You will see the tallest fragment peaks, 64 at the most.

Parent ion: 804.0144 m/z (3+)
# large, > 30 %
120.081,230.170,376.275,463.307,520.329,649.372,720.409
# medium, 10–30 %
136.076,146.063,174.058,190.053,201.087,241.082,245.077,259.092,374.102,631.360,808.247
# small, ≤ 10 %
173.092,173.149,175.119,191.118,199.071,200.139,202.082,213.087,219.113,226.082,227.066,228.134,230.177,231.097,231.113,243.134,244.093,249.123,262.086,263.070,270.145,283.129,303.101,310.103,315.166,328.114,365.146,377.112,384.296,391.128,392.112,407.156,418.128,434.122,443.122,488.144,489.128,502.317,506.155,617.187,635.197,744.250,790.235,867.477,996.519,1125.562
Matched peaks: 376.275 = y1; 463.307 = y2; 520.329 = y3; 649.372 = y4; 720.409 = y5; 867.477 = y6; 996.519 = y7; 1125.562 = y8; 174.058 = b1; 303.101 = b2; 418.128 = b3; 808.247 = b6; 502.317 = y3-H2O; 631.360 = y4-H2O; 744.250 = b6-CH4SO; 790.235 = b6-H2O; 146.063 = a1; 173.092 = int(AE-CO); 191.118 = int(FA-CO); 200.139 = int(NI-CO); 201.087 = int(AE); 202.082 = int(SN); 219.113 = int(FA); 226.082 = int(NE-H2O); 227.066 = int(ED-H2O); 228.134 = int(NI); 231.097 = int(EE-CO); 241.082 = int(EE-H2O); 243.134 = int(IE); 244.093 = int(NE); 245.077 = int(ED); 259.092 = int(EE); 262.086 = int(M[Oxidation]N); 263.070 = int(DM[Oxidation]); 315.166 = int(SNI); 365.146 = int(YSN); 374.102 = int(EDM[Oxidation]-H2O); 377.112 = int(DM[Oxidation]N); 391.128 = int(M[Oxidation]NE); 392.112 = int(EDM[Oxidation]); 407.156 = int(NEY); 506.155 = int(EDM[Oxidation]N); 120.081 = F immonium; 136.076 = Y immonium; 230.170 = cleaved tag
First choice: [Acetyl]-MEDM[Oxidation]NEYSNIEEFAEGSK[TMT6plex] (confidence 90%); alternatively [Acetyl]-M[Oxidation]EDMNEYSNIEEFAEGSK[TMT6plex] (confidence 10%)
The doubt is over which residue is modified.
Molecular formula: C98[13C]4H153N22[15N]O40S2
Mass error: +0.9 ppm
Intensity explained: 86%
Cleavages seen: 12 of 17
Species: Homo sapiens
Measured neutral mass: 2409.021 Da
Order not fixed by the main ion series: M4-E6, Y7-I10

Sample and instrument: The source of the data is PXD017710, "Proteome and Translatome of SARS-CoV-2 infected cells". The sample material stems from Homo sapiens. Protease for the digest: trypsin. Fragmentation was carried out by HCD, with Q Exactive HF as the instrument.